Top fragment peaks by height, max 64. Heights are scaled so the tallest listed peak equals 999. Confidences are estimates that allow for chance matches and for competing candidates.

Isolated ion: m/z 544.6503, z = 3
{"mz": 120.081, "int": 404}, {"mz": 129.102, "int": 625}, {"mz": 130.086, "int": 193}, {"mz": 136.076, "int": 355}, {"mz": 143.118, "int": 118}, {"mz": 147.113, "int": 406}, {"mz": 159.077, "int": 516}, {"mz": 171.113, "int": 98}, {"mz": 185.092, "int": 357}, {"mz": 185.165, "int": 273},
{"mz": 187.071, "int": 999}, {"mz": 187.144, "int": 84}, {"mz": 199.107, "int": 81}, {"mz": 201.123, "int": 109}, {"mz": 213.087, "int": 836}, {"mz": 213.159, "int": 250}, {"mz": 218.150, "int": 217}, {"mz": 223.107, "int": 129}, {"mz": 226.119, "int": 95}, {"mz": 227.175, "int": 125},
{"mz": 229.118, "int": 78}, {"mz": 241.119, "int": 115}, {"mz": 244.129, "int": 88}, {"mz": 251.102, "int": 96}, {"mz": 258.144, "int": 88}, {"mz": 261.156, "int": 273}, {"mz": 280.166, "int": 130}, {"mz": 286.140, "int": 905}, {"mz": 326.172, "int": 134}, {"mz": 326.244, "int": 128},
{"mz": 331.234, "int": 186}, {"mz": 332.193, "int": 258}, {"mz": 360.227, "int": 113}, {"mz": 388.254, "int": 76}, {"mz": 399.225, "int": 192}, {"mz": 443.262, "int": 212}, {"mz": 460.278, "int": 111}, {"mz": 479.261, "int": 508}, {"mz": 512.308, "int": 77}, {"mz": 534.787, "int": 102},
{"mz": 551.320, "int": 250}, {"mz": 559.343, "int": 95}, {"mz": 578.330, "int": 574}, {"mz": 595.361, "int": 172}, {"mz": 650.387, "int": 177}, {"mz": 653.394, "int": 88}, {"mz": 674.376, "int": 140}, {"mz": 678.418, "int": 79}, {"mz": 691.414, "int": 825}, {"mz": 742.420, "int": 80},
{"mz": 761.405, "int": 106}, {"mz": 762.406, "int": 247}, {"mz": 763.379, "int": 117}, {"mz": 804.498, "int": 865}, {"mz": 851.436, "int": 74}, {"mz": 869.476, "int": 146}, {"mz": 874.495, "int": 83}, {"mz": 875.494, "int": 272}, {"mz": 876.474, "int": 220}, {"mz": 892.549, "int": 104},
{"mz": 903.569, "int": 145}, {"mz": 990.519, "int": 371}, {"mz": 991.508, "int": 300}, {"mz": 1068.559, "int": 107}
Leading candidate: KTNVPLSELVYGALK, 0.98
Error: -0.2 ppm; Share of listed intensity explained: 19%; Bonds covered: 8 of 14; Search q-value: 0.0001; Order not fixed by the main ion series: K1-V4, P5-L6, S7-E8, A13-L14
Peak labels:
y1-H2O: 129.102
y1: 147.113
imm Y: 136.076
y8-NH3: 875.494
y5: 551.320
b4: 443.262
y1-NH3: 130.086
y3: 331.234
y6: 650.387
b8: 869.476
b6: 653.394
y4: 388.254
Probably co-isolated: DAVLLVFANK (2+, m/z 545.32): b2 187.071, y2 261.156, b3 286.140, y3 332.193, b4 399.225, y4 479.261, b5 512.308, y5 578.330, y6 691.414, y7 804.498, y8 903.569

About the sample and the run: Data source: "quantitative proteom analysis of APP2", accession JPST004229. The analysed material came from Arabidopsis thaliana. The peptides come from proteins digested with trypsin. The peptide ions were fragmented by HCD; the mass spectrometer was Orbitrap Exploris 480.